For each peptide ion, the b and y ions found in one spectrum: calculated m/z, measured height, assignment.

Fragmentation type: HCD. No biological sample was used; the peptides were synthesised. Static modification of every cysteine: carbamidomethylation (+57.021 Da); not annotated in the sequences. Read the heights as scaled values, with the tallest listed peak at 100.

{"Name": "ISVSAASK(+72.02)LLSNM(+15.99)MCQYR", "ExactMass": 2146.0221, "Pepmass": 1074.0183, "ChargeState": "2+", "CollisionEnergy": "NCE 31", "mz": [175.119,201.123,300.192,338.182,458.261,466.241,529.298,616.330,622.348,626.271,766.357,816.446,924.426,929.530,973.960,1042.614,1390.725], "intensity": [100,30,44,27,12,20,22,12,4,13,6,16,7,14,7,12,7], "annotation": ["y1","b2","b3","y2","b5","y3","b6","b7","b12^2","y4","y11^2","b8","y15^2","b9","y16^2","b10","b13"]}

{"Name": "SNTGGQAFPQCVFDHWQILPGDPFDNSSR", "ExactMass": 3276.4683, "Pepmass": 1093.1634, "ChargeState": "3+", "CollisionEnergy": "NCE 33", "mz": [175.119,202.082,303.130,349.183,417.173,463.226,545.231,546.241,578.253,616.269,822.374,937.401,994.422,1091.475,1094.007,1204.559,1258.077,1317.643,1445.702,1459.669,1631.781], "intensity": [16,12,6,6,2,20,2,4,2,5,100,3,5,63,5,14,6,7,7,4,6], "annotation": ["y1","b2","b3","y3","b5","y4","b6","y10^2","y5","b7","y7","y8","y9","y10","b19^2","y11","y21^2","y12","y13","y25^2","y14"]}

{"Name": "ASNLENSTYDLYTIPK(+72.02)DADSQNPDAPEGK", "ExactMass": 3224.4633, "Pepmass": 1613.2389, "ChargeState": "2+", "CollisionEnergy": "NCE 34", "mz": [204.134,273.119,333.177,386.203,430.230,501.267,515.246,713.346,716.321,827.389,980.432,1042.480,1095.459,1157.507,1228.544,1343.571,1640.740], "intensity": [18,11,9,12,94,29,11,100,10,39,8,34,11,8,18,11,94], "annotation": ["y2","b3","y3","b4","y4","y5","b5","y7","b7","y8","b9","y10","b10","y11","y12","y13","y15"]}

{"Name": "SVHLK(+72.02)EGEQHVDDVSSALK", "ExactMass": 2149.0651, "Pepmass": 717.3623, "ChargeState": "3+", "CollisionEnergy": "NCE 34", "mz": [147.113,187.108,260.197,324.167,331.234,412.219,437.251,505.298,535.777,604.366,609.299,637.367,658.833,716.347,757.360,766.409,773.860,823.394,834.420,857.418,866.910,910.427,913.960,933.489,952.473,982.490,1070.548,1080.532], "intensity": [76,10,22,100,13,39,31,16,14,11,31,14,13,25,20,15,35,32,64,23,9,11,30,49,15,13,24,31], "annotation": ["y1","b2","y2","b3","y3","b7^2","b4","y5","y10^2","y6","b10^2","b5","b11^2","b12^2","y14^2","b6","b13^2","b14^2","y8","y15^2","b15^2","b16^2","y16^2","y9","b8","y17^2","y10","b9"]}